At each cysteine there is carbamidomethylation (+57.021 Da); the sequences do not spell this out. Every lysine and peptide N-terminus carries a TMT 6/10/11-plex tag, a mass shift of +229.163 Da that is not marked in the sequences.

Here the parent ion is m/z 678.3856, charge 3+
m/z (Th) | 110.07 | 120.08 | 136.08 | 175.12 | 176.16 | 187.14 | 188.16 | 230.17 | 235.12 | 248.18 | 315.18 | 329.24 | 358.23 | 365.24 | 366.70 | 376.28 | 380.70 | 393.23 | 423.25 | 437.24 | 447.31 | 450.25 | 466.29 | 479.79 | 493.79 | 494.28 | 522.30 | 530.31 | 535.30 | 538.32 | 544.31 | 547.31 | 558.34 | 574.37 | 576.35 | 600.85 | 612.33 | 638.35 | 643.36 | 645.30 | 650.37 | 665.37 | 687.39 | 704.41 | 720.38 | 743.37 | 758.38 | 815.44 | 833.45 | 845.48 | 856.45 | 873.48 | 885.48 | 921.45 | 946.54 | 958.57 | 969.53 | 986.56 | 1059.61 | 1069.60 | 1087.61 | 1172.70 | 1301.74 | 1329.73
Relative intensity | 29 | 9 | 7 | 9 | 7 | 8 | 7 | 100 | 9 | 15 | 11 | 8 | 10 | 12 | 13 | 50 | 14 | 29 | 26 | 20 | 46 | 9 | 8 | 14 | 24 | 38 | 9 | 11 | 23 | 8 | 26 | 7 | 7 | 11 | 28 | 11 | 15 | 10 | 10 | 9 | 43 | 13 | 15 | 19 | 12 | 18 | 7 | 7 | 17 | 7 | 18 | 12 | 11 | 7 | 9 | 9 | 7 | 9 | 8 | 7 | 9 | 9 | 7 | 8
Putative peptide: ERNMLLTLEQEAK
Conf.: 98%
Competing matches: none in contention
Modified residues: only the fixed ones | Formula: C82[13C]8H155N21[15N]2O27S | Error: -2.1 ppm | Share of listed intensity explained: 57% | Bond coverage: 10 of 12 | Protein: Large ribosomal subunit protein uL29m (Mrpl47, Q8K2Y7) | Position in protein: 110-122 | Species: Mus musculus | Neutral mass: 2032.135 Da | Residues the ladder does not order: E1-N3
Explained peaks: whole tag 230.17 | b3++ 315.18 | y1 376.28 | b4++ 380.70 | b5++ 437.24 | y2 447.31 | b6++ 493.79 | b7-H2O++ 535.30 | b7++ 544.31 | y3-H2O 558.34 | y3 576.35 | b8++ 600.85 | b3-NH3 612.33 | b9++ 665.37 | y4-NH3 687.39 | y4 704.41 | b4-NH3 743.37 | y5-H2O 815.44 | y5 833.45 | a5 845.48 | b5-NH3 856.45 | b5 873.48 | y6 946.54 | a6 958.57 | b6-NH3 969.53 | b6 986.56 | a7 1059.61 | b7-H2O 1069.60 | b7 1087.61 | a9 1301.74 | b9 1329.73

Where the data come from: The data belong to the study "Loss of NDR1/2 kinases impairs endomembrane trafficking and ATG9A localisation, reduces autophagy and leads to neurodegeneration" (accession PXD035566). This sample is of Mus musculus origin. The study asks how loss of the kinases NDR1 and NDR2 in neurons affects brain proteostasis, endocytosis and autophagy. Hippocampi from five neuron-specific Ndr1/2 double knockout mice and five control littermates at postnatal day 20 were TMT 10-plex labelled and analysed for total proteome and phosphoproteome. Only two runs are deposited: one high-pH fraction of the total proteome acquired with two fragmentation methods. Conditions of this sample: strain: C57BL/6J background; material: hippocampus; time: postnatal day 20; extract: total proteome (phospho-enrichment flow-through), high-pH reversed-phase fraction; tmt mix: 5 control and 5 Ndr1/2 double knockout hippocampi; fraction: high-pH fraction 4. Protein cleavage by trypsin. These are HCD spectra acquired on Orbitrap Eclipse.